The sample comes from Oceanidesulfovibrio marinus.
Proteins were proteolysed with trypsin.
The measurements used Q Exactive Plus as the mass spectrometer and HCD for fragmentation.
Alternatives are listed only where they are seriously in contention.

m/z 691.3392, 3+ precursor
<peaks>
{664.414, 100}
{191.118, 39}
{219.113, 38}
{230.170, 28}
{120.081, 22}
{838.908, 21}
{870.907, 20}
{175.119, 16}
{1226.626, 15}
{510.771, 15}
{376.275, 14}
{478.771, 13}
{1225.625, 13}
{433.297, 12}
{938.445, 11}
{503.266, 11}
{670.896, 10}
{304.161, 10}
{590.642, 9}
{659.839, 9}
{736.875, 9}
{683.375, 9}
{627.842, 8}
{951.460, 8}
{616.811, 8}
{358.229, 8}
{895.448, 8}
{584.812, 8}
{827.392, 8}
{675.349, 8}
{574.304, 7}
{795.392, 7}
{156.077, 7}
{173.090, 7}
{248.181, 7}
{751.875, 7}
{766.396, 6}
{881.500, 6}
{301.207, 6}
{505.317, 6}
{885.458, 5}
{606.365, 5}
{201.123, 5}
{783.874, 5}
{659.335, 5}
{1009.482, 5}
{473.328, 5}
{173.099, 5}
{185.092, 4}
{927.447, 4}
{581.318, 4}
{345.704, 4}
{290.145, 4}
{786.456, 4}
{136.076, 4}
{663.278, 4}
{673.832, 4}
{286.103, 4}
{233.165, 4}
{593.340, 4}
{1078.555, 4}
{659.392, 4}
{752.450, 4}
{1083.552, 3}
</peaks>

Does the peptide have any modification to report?
Yes. To be listed: a TMT 6/10/11-plex tag on K11 and oxidation on M13.

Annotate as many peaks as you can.
175.119 y1, 290.145 y2, 663.278 y5, 510.771 y6²⁺, 616.811 y8²⁺, 673.832 y9²⁺, 783.874 y11²⁺, 827.392 y12²⁺, 870.907 y13²⁺, 927.447 y14²⁺, 219.113 b2, 478.771 y6-CH4SO²⁺, 584.812 y8-CH4SO²⁺, 751.875 y11-CH4SO²⁺, 795.392 y12-CH4SO²⁺, 838.908 y13-CH4SO²⁺, 895.448 y14-CH4SO²⁺, 191.118 a2, 120.081 immonium F, 136.076 immonium Y, 230.170 tag ion

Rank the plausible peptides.
AFISSGYNPDK[+229.1629]PM[+15.9949]EDR (confident)